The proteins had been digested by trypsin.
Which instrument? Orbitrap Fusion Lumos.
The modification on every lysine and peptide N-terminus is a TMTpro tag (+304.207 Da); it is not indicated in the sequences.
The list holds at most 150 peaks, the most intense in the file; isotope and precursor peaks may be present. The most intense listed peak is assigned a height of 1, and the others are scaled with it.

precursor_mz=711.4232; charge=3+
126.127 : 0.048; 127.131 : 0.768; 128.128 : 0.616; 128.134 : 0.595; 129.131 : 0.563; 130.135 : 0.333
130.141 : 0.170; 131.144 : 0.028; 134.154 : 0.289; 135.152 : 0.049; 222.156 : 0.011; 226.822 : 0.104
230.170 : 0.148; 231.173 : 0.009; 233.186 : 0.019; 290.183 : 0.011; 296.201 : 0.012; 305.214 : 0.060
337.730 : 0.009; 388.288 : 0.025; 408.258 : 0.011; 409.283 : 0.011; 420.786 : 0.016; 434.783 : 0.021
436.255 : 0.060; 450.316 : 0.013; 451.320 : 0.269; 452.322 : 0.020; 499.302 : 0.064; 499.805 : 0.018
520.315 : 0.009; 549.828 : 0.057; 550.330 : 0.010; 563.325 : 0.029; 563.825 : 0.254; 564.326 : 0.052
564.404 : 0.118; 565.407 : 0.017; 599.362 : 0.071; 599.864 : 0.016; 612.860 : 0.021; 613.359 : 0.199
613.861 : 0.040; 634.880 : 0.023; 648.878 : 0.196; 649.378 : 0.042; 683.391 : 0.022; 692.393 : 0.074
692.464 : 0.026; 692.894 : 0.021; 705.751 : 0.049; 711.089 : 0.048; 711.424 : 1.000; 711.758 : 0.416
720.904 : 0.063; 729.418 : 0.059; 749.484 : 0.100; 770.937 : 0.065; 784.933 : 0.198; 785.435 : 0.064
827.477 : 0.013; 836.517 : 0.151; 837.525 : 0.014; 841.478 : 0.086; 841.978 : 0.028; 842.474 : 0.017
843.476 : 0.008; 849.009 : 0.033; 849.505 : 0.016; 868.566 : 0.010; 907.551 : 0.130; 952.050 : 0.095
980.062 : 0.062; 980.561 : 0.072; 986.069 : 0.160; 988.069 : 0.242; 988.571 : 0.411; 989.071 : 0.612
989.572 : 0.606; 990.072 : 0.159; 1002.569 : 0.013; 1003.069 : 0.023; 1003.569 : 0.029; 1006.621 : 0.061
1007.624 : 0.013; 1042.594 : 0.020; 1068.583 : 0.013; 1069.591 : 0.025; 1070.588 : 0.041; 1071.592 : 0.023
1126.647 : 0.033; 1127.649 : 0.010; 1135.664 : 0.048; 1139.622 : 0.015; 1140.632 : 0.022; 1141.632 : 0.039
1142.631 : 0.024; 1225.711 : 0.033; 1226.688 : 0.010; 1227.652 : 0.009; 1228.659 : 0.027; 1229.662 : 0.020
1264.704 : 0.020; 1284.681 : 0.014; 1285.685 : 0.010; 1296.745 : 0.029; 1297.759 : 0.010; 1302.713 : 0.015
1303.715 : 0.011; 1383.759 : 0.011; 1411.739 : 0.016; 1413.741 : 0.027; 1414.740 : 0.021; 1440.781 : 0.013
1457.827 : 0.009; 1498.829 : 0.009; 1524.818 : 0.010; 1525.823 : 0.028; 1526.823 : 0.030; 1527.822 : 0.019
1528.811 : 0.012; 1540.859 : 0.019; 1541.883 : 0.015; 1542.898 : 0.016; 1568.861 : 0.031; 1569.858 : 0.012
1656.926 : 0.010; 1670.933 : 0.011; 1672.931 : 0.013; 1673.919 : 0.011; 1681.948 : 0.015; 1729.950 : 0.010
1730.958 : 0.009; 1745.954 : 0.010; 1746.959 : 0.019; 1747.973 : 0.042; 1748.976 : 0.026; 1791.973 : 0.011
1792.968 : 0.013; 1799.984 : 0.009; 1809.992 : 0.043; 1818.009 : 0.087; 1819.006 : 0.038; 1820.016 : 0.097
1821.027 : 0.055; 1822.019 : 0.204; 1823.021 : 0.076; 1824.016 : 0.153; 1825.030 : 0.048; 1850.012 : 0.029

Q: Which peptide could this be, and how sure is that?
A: MKEEVASGQIK [99%]

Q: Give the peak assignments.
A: 126.13 (reporter), 127.13 (reporter), 128.13 (reporter), 128.13 (reporter), 129.13 (reporter), 130.14 (reporter), 130.14 (reporter), 131.14 (reporter), 134.15 (reporter), 135.15 (reporter), 305.21 (intact tag), 408.26 (a1), 434.78 (b2 2+), 436.26 (b1), 451.32 (y1), 452.32 (y1 13C), 499.30 (b3 2+), 499.81 (b3 2+ 13C), 563.83 (b4 2+), 564.33 (b4 2+ 13C), 564.40 (y2), 565.41 (y2 13C), 613.36 (b5 2+), 613.86 (b5 2+ 13C), 648.88 (b6 2+), 649.38 (b6 2+ 13C), 683.39 (b7-H2O 2+), 692.39 (b7 2+), 692.46 (y3), 692.89 (b7 2+ 13C), 705.75 (parent-NH3 3+), 711.42 (parent 3+), 711.76 (parent 3+ 13C), 720.90 (b8 2+), 749.48 (y4), 784.93 (b9 2+), 785.44 (b9 2+ 13C), 836.52 (y5), 837.53 (y5 13C), 841.48 (b10 2+), 841.98 (b10 2+ 13C), 842.47 (b10 2+ 13C2), 849.01 (y10 2+), 849.51 (y10 2+ 13C), 907.55 (y6), 1006.62 (y7), 1007.62 (y7 13C), 1126.65 (b4), 1127.65 (b4 13C), 1135.66 (y8), 1225.71 (b5), 1264.70 (y9), 1296.75 (b6), 1297.76 (b6 13C), 1540.86 (a9), 1568.86 (b9), 1569.86 (b9 13C), 1681.95 (b10)

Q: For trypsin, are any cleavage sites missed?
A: 1 (after K2).